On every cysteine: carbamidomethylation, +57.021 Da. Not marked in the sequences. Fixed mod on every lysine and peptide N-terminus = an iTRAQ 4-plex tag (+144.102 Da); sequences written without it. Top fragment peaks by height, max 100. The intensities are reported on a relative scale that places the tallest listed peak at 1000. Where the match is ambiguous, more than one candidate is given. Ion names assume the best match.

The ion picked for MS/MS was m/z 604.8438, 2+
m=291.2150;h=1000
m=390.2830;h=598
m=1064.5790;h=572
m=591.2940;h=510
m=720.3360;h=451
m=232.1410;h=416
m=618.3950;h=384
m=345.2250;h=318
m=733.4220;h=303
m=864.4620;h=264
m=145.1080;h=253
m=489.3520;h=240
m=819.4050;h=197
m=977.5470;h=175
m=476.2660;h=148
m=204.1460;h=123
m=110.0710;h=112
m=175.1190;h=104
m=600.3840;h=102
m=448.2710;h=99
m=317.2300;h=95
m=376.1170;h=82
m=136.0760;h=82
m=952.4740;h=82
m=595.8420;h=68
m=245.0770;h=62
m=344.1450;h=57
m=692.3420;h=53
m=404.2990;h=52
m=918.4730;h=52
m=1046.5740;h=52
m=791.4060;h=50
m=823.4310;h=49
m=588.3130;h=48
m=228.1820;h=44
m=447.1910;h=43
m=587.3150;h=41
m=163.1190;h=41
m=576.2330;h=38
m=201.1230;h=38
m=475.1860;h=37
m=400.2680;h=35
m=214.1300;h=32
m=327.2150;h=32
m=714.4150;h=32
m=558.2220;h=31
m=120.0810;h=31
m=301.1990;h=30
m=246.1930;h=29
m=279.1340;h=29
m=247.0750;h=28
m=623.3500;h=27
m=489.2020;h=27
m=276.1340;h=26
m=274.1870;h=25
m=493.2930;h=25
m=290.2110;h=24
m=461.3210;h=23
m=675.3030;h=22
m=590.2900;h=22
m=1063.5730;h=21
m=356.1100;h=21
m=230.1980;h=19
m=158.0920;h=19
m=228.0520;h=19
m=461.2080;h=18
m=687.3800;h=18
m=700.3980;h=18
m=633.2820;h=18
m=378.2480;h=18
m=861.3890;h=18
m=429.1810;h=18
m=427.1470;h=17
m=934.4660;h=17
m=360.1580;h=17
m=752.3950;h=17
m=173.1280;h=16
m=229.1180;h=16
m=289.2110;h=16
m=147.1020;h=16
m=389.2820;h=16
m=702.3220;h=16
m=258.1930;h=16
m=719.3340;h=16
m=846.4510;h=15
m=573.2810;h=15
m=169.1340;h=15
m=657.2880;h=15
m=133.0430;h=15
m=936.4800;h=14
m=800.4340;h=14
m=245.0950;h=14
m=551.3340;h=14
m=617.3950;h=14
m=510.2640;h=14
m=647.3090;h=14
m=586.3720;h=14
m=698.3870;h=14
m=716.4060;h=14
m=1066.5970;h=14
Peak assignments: {"291.2150": "y1 +K", "390.2830": "y2 +V", "489.3520": "y3 +V", "618.3950": "y4 +E", "733.4220": "y5 +D", "864.4620": "y6 +M", "977.5470": "y7 +L", "232.1410": "b1 +S", "345.2250": "b2 +L", "476.2660": "b3 +M", "591.2940": "b4 +D", "720.3360": "b5 +E", "819.4050": "b6 +V", "918.4730": "b7 +V", "274.1870": "y1-NH3", "600.3840": "y4-H2O", "846.4510": "y6-H2O", "327.2150": "b2-H2O", "573.2810": "b4-H2O", "702.3220": "b5-H2O", "204.1460": "a1", "317.2300": "a2", "448.2710": "a3", "692.3420": "a5", "791.4060": "a6", "595.8420": "precursor-H2O 2+", "201.1230": "internal EV-CO", "229.1180": "internal EV", "245.0770": "internal DE", "247.0750": "internal MD", "344.1450": "internal DEV", "360.1580": "internal LMD", "376.1170": "internal MDE", "475.1860": "internal MDEV", "489.2020": "internal LMDE", "145.1080": "whole tag"}
Putative peptide: SLMDEVVK
Estimated confidence: confident, 99%
Other possibilities: none
Mods: only the fixed ones
Chemical formula: C47[13C]6H93N11[15N]2O16S
Calculated mass: 1207.6726 Da
Error: +0.4 ppm
Explained intensity: 73%
Bonds covered: 7 of 7
Protein: Phosphoglycerate kinase 1 (Pgk1, P09411)
Residues: 354-361

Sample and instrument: The sample derives from Mus musculus. Sample conditions: material: sperm; itraq mix: Cmtm4 knockout and wild type. Digestion: trypsin. Mass spectrometer used: Q Exactive.